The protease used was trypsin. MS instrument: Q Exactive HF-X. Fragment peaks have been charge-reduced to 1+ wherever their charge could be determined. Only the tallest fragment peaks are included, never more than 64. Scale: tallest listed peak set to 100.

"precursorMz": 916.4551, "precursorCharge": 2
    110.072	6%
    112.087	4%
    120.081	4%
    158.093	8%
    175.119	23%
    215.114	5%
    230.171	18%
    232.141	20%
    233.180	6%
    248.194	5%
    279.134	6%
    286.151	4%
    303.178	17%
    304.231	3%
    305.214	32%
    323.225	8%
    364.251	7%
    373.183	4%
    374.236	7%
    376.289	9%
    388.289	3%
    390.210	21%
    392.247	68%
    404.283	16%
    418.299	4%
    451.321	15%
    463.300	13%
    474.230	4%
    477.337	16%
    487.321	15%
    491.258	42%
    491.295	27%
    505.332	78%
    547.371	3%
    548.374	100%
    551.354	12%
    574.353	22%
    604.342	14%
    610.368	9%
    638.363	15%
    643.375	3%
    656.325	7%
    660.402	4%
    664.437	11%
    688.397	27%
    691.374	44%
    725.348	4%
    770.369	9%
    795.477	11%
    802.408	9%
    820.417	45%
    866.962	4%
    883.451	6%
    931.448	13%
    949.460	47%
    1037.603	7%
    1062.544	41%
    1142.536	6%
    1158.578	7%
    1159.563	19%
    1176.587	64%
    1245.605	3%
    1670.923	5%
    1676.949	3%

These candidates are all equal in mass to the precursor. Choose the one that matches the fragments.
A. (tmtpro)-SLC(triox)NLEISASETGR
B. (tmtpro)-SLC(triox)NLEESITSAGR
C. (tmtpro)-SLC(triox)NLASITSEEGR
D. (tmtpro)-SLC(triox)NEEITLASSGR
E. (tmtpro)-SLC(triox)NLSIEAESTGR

B
Counting the matched b and y ions gives 11 for A, 16 for B, 10 for C, 9 for D and 10 for E.

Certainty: fairly confident
Annotated peaks: immonium R-NH3 at 112.09 | y_1-NH3 at 158.09 | y_1 at 175.12 | y_2-NH3 at 215.11 | y_2 at 232.14 | y_3-NH3 at 286.15 | y_3 at 303.18 | tag ion at 305.21 | a_1 at 364.25 | y_4-NH3 at 373.18 | y_4 at 390.21 | b_1 at 392.25 | y_5-NH3 at 474.23 | a_2 at 477.34 | b_2-H2O at 487.32 | y_5 at 491.26 | b_2 at 505.33 | y_6 at 604.34 | b_3 at 656.33 | y_7 at 691.37 | b_4 at 770.37 | y_8-H2O at 802.41 | y_8 at 820.42 | b_5 at 883.45 | y_9-H2O at 931.45 | y_9 at 949.46 | y_10 at 1062.54 | y_11-H2O at 1158.58 | y_11-NH3 at 1159.56 | y_11 at 1176.59